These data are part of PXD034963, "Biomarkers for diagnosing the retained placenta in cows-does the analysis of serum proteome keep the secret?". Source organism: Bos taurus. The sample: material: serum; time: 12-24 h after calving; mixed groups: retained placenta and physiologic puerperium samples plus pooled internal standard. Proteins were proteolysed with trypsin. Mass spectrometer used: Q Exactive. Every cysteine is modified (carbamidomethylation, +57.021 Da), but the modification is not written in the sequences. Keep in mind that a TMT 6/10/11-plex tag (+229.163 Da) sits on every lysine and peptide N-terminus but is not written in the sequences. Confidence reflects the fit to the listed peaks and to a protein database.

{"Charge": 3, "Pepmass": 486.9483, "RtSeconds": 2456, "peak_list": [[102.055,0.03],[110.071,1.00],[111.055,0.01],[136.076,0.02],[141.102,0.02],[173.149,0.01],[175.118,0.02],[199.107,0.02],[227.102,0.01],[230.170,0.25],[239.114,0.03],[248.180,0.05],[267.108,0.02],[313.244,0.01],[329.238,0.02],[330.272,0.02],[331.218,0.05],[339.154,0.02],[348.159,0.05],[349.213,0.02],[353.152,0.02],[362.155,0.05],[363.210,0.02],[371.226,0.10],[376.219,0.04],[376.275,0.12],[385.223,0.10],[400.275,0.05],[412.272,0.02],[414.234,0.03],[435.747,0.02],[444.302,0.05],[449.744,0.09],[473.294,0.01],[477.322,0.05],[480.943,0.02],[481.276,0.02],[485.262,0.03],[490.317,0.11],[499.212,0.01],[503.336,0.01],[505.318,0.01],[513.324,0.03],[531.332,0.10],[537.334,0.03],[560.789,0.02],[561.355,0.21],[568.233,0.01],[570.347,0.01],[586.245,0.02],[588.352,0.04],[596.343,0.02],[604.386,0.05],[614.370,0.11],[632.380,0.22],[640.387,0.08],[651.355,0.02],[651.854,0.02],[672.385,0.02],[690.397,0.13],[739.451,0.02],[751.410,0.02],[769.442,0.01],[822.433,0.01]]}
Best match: TISTHEANK, 0.99
Modified residues: only the fixed ones
Formula: C57[13C]8H109N15[15N]2O20
Monoisotopic mass: 1457.8244 Da
Error: -0.9 ppm
Matched intensity: 75%
Cleavages seen: 8 of 8
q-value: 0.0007
Source protein: Serotransferrin (TF, Q29443)
Position in protein: 29-37
Neutral mass: 1457.823 Da
Specificity: one end was not made by the enzyme
Residues whose order the peaks leave open: none
Interpreted peaks: imm(E) at 102.055 | imm(H) at 110.071 | tag ion at 230.170 | int TH at 239.114 | int HE at 267.108 | b1 at 331.218 | b5-H2O^2 at 376.219 | y1 at 376.275 | b5^2 at 385.223 | y5^2 at 414.234 | b2 at 444.302 | b6^2 at 449.744 | y2-NH3 at 473.294 | precursor-H2O^3 at 480.943 | precursor-NH3^3 at 481.276 | b7^2 at 485.262 | y2 at 490.317 | a3 at 503.336 | b3-H2O at 513.324 | b3 at 531.332 | y3 at 561.355 | a4 at 604.386 | b4-H2O at 614.370 | b4 at 632.380 | y4-H2O at 672.385 | y4 at 690.397 | b5 at 769.442